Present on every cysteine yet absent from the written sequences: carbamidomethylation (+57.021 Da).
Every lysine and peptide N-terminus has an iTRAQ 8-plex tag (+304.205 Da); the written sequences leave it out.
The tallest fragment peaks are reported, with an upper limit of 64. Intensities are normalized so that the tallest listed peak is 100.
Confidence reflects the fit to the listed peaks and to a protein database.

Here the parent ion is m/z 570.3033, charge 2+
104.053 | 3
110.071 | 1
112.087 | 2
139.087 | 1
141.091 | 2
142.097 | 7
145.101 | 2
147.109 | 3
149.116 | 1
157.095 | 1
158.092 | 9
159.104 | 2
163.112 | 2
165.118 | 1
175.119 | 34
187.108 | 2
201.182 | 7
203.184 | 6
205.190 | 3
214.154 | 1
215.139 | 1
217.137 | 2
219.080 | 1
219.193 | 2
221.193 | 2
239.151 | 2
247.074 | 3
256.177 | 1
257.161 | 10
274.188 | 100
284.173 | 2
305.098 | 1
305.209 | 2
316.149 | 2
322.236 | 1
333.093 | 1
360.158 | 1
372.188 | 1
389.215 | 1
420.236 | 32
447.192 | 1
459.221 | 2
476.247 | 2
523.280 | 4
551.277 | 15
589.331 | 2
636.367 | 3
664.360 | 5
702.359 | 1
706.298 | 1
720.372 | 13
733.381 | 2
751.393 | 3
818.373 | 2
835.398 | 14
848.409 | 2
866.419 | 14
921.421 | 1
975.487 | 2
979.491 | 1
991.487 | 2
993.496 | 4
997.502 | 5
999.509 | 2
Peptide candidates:
1) DMLSDVR - secure, 99%
PTMs: only the fixed ones | Formula: C40[13C]7H82N13[15N]O16S | Monoisotopic mass: 1138.5959 Da | Residues the ladder does not order: none
Interpreted peaks: 104.053 -> immonium M; 112.087 -> immonium R-NH3; 158.092 -> y1-NH3; 175.119 -> y1; 256.177 -> y2-H2O; 257.161 -> y2-NH3; 274.188 -> y2; 316.149 -> int(LSD); 372.188 -> y3-NH3; 389.215 -> y3; 420.236 -> b1; 447.192 -> int(MLSD); 459.221 -> y4-NH3; 476.247 -> y4; 523.280 -> a2; 551.277 -> b2; 589.331 -> y5; 636.367 -> a3; 664.360 -> b3; 702.359 -> y6-H2O; 720.372 -> y6; 733.381 -> b4-H2O; 751.393 -> b4; 848.409 -> b5-H2O; 866.419 -> b5

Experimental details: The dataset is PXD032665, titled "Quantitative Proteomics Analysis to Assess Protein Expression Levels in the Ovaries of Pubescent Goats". The biological source of the sample is Capra hircus. The sample: strain: Anhui white goat; material: ovary; itraq mix: prepubertal and pubertal ovaries. Peptides were generated by digestion with trypsin. Data were collected on Q Exactive HF.